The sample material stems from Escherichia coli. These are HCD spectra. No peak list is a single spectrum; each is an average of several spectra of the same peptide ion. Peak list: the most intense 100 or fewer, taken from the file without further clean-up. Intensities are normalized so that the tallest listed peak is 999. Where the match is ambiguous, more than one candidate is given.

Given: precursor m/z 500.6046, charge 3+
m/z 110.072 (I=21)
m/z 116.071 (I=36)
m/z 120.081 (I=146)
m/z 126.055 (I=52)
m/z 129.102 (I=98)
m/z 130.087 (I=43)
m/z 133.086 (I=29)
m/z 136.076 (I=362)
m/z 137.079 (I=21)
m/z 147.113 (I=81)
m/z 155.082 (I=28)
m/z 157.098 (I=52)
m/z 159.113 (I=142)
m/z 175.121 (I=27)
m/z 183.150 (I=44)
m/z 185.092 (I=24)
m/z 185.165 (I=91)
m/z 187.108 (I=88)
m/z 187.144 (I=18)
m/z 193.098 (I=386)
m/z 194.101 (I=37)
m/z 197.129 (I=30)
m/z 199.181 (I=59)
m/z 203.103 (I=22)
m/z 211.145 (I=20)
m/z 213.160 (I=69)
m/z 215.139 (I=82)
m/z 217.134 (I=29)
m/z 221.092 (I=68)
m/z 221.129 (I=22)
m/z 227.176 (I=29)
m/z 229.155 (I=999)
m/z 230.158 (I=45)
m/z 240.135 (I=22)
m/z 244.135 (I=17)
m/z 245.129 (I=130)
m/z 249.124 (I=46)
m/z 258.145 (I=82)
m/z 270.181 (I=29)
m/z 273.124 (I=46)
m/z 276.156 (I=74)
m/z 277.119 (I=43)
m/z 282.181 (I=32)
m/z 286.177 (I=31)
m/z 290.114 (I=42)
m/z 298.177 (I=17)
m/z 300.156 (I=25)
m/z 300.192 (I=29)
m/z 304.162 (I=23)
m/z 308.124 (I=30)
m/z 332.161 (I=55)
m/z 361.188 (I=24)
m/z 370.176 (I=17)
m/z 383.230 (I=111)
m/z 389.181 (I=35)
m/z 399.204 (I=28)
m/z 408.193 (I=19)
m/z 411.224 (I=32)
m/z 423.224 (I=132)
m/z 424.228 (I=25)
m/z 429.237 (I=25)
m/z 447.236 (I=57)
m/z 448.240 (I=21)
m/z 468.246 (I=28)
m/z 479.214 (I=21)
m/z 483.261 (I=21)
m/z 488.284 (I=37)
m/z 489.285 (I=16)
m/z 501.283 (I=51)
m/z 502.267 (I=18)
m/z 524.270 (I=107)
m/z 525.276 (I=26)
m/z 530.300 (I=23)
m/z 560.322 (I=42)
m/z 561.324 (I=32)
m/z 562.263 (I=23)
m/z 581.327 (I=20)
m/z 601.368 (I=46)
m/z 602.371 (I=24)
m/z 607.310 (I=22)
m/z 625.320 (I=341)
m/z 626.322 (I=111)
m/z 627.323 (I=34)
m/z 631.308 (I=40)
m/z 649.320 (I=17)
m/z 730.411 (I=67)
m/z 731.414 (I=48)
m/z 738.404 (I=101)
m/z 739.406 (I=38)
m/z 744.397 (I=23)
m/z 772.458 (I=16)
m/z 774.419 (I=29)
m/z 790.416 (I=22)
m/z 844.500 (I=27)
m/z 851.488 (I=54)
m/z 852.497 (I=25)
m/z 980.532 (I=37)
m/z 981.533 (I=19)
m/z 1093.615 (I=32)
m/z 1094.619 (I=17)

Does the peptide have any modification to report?
No modifications to list.

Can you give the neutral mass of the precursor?
M = (m/z − 1.00728) × 3 = 1498.792 Da.

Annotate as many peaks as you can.
* 120.081 = imm(F)
* 129.102 = y1-H2O
* 130.087 = y1-NH3
* 136.076 = imm(Y)
* 137.079 = imm(Y) isotope
* 147.113 = y1
* 193.098 = a2
* 194.101 = a2 isotope
* 221.092 = b2
* 258.145 = y2-H2O
* 276.156 = y2
* 282.181 = internal SVL-H2O
* 290.114 = b3-H2O
* 300.192 = internal SVL
* 304.162 = y5-H2O^2+
* 308.124 = b3
* 361.188 = y6-NH3^2+
* 389.181 = b4-H2O
* 423.224 = y3
* 424.228 = y3 isotope
* 429.237 = internal SVLE
* 479.214 = internal TTFE
* 502.267 = b5-H2O
* 524.270 = y4
* 525.276 = y4 isotope
* 607.310 = y5-H2O
* 625.320 = y5
* 626.322 = y5 isotope
* 627.323 = y5 2nd isotope
* 631.308 = b6-H2O
* 649.320 = b6
* 738.404 = y6
* 739.406 = y6 isotope
* 744.397 = b7-H2O
* 851.488 = y7
* 852.497 = y7 isotope
* 980.532 = y8
* 981.533 = y8 isotope
* 1093.615 = y9
* 1094.619 = y9 isotope

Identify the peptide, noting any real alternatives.
GYSVLELITTFEK
Probability correct: 99%

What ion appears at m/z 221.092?
The peak at m/z 221.092 belongs to b2, i.e. the first 2 residues (GY), charge 1+.

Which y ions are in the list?
y1, y2, y3, y4, y5, y6, y7, y8 and y9.